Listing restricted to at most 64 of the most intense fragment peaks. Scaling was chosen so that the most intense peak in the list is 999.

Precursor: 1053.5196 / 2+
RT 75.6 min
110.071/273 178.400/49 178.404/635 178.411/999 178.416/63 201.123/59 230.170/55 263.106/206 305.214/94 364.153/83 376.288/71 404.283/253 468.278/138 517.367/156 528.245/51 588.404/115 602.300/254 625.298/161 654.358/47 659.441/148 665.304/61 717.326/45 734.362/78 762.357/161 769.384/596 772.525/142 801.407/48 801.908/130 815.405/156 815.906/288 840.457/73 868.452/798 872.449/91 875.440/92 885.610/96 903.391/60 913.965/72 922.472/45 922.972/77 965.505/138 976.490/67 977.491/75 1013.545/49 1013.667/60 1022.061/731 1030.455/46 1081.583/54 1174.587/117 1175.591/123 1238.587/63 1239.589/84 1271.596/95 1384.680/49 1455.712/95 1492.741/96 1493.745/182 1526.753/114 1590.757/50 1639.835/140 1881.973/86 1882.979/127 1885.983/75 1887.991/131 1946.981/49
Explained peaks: y2 +P[+15.9949]M = 263.106; y3 +T = 364.153; y11 = 1238.587; b1 +[+304.2071]-Y = 468.278; b2 +W = 654.358; b3 +D = 769.384; b4 +V = 868.452; b5 +P = 965.505; b10 = 1492.741; b11^2 +H = 815.405; b13^2 +IT = 922.472; a4 = 840.457; internal PPGFE = 528.245; internal PPPGFE = 625.298; internal PPGFEH = 665.304; imm. H = 110.071; cleaved tag = 305.214; b11^2 13C = 815.906; b13^2 13C = 922.972; y11 13C = 1239.589
Call: [+304.2071]-YWDVPPPGFEHITP[+15.9949]M
Estimated confidence: 60%
Alternative assignments: [+304.2071]-YWDVPPPGFEHITPM[+15.9949], probability 40%
The doubt is over which residue is modified.
Taxon: Homo sapiens
Measured neutral mass: 2105.025 Da

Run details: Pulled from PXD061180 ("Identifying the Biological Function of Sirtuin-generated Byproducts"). The sample material stems from Homo sapiens. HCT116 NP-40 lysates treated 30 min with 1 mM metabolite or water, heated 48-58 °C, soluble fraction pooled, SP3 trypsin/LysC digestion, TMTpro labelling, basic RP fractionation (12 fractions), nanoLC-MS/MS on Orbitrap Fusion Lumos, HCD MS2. Recorded for this sample: strain: HCT116; material: cell lysate; extract: soluble fraction after 48-58 °C heat gradient; multiplexed treatments: water control, O-acetyl-ADP-ribose, ADP-ribose, nicotinamide, NAD, AMP (1 mM each). The digest was prepared with trypsin. For these measurements the instrument was Orbitrap Fusion Lumos and fragmentation was done by HCD.